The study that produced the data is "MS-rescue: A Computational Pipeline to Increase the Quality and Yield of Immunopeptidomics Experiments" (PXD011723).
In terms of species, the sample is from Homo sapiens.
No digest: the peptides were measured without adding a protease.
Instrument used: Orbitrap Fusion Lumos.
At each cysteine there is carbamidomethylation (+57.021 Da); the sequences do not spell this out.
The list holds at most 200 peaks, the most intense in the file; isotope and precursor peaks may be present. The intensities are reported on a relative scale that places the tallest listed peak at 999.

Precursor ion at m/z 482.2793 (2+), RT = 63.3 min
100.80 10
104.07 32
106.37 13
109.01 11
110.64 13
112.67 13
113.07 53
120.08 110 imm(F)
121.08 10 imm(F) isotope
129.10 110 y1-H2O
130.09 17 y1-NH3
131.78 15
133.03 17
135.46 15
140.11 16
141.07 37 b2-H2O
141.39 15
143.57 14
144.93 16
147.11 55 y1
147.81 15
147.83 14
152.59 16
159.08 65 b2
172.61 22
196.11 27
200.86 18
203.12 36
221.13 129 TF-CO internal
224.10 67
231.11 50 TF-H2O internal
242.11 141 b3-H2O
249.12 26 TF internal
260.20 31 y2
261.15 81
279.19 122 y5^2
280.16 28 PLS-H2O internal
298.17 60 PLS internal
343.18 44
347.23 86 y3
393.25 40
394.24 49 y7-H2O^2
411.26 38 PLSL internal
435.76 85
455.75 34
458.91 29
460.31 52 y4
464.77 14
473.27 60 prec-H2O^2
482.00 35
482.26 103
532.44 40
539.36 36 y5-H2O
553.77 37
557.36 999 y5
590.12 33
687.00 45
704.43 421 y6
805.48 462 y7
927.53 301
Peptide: GTTFPLSLK, probability 0.99
Chemical formula: C45H74N10O13 | Calculated mass: 962.5437 Da | Intensity explained: 70% | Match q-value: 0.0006 | Protein's organism: Homo sapiens | Observed mass: 962.544 Da | Stretches of unproven order: G1-T2